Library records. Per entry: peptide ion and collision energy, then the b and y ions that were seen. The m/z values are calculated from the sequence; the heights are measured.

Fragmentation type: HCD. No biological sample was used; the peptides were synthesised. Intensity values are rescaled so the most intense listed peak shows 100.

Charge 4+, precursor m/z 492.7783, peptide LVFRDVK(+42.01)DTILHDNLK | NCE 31
- 147.113=20 y1
- 213.160=22 b2
- 260.197=7 y2
- 313.666=16 y5^2
- 370.208=20 y6^2
- 374.240=11 y3
- 426.751=3 y7^2
- 477.274=15 y8^2
- 489.267=22 y4
- 534.788=8 y9^2
- 536.962=3 y13^3
- 585.984=100 y14^3
- 619.007=49 y15^3
- 619.841=3 y10^2
- 626.326=55 y5
- 631.356=6 b5
- 739.410=61 y6
- 740.420=19 b12^2
- 852.494=9 y7
- 854.954=3 b14^2
- 878.473=2 y14^2
- 953.541=7 y8
- 1068.568=8 y9
- 1116.605=3 b9
- 1229.689=5 b10

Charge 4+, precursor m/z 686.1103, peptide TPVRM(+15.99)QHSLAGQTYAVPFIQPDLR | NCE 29
- 175.119=8 y1
- 199.108=3 b2
- 288.203=26 y2
- 441.559=1 b12^3
- 475.242=3 b13^3
- 493.277=49 y8^2
- 500.283=17 y4
- 533.777=3 b9^2
- 542.811=3 y9^2
- 569.295=8 b10^2
- 597.806=5 b11^2
- 628.341=15 y5
- 661.835=29 b12^2
- 667.672=1 b18^3
- 712.359=46 b13^2
- 741.425=21 y6
- 763.388=1 y20^3
- 774.414=3 y13^2
- 780.404=10 b21^3
- 793.891=27 b14^2
- 815.422=6 y21^3
- 829.409=76 b15^2
- 838.444=3 y15^2
- 856.441=4 b23^3
- 866.430=5 b7
- 878.944=26 b16^2
- 888.494=12 y7
- 927.470=1 b17^2
- 985.547=100 y8
- 1066.546=3 b9
- 1137.583=3 b10

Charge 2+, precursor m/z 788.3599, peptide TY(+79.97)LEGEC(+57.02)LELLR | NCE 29
- 175.119=15 y1
- 288.203=10 y2
- 345.085=100 b2
- 401.287=11 y3
- 458.169=36 b3
- 530.330=14 y4
- 587.211=20 b4
- 643.414=8 y5
- 644.233=3 b5
- 773.275=5 b6
- 803.444=32 y6
- 932.487=16 y7
- 989.508=99 y8
- 1118.551=61 y9
- 1231.635=71 y10
- 1288.517=2 b10

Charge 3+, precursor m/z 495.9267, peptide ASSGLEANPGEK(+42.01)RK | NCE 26
- 159.076=17 b2
- 303.130=1 b4
- 378.722=7 y6^2
- 416.214=2 b5
- 435.743=4 y7^2
- 471.262=24 y8^2
- 473.319=2 y3
- 535.783=56 y9^2
- 592.325=20 y10^2
- 620.836=55 y11^2
- 664.352=100 y12^2
- 707.868=22 y13^2
- 756.436=16 y6
- 870.479=4 y7
- 941.516=3 y8
- 1070.559=2 y9

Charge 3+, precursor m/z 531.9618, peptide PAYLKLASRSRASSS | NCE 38
- 106.050=4 y1
- 169.097=32 b2
- 193.082=2 y2
- 332.160=11 b3
- 445.245=2 b4
- 454.731=3 y9^2
- 511.273=14 y10^2
- 575.320=35 y11^2
- 594.284=3 y6
- 631.862=42 y12^2
- 713.394=87 y13^2
- 748.913=100 y14^2
- 908.454=2 y9
- 1021.539=1 y10

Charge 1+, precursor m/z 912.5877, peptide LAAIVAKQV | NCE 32
- 185.128=24 b2
- 246.145=20 y2
- 256.166=100 b3
- 369.250=66 b4
- 374.240=43 y3
- 445.277=34 y4
- 468.318=45 b5
- 539.355=22 b6
- 544.345=16 y5
- 657.429=4 y6
- 667.450=11 b7
- 728.466=2 y7
- 795.509=46 b8